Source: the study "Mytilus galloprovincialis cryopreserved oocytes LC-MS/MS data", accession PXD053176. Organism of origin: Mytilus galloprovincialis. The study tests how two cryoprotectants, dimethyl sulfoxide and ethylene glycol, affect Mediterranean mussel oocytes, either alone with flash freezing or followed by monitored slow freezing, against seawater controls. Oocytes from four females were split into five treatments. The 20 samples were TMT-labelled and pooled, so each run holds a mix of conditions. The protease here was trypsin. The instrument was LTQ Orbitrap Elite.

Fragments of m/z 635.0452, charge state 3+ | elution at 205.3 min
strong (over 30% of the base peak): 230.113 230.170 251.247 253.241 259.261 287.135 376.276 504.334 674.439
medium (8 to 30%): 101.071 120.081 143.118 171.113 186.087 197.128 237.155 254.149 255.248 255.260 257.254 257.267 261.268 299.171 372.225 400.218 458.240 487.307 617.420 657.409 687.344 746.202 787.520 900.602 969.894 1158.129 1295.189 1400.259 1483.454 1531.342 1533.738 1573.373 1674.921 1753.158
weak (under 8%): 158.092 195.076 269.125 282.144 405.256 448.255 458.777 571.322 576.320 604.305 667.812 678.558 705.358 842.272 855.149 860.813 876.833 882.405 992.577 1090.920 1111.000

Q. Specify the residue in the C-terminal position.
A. That is lysine (K).

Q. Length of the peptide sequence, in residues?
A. The peptide has 16 residues.

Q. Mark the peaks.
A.
674.439 y4+
504.334 y2+
287.135 b3+
376.276 y1+
230.113 b2+
230.170 tag ion
101.071 imm. Q
186.087 int. QG
617.420 y3+
400.218 b4+
787.520 y5+
372.225 a4+
487.307 y2-NH3+
120.081 imm. F
143.118 int. GI-CO
687.344 b7-H2O+
299.171 int. QGI
900.602 y6+
171.113 int. GI
657.409 y4-NH3+
269.125 b3-H2O+
158.092 int. QG-CO
705.358 b7+
604.305 b6+

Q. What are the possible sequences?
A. TQGIFGTIGQLLGLQK(tmt), 99%